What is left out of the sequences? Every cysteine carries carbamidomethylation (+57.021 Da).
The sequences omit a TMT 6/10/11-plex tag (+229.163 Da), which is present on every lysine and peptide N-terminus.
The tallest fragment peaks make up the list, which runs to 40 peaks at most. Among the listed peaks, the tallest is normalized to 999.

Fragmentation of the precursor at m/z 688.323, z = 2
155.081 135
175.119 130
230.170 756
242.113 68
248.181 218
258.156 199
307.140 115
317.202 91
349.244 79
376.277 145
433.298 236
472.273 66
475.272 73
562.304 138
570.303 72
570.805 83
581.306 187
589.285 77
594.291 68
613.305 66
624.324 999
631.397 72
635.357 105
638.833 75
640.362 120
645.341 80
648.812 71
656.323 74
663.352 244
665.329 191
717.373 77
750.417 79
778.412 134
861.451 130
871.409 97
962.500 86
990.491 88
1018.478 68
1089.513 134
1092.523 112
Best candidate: FGCALM[Oxidation]EM[Oxidation]R, 0.90
Modified residues: oxidation on M6 and oxidation on M8
Formula: C54[13C]4H95N14[15N]O17S3
Matched intensity: 32%
Order not shown by the fragments: F1-C3, M6-M8
Matched peaks: 175.119 y1+, 230.170 tag ion, 258.156 y2-CH4SO+, 349.244 a1+, 594.291 b3+, 656.323 p-CH4SO++, 665.329 b4+, 750.417 a5+, 778.412 b5+, 861.451 b6-CH4SO+, 990.491 b7-CH4SO+

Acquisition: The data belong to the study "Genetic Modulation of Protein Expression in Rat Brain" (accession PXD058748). This sample is of Rattus norvegicus origin. Sample conditions: material: whole brain. Proteolysis was carried out with trypsin. Acquisition: HCD on Orbitrap Fusion.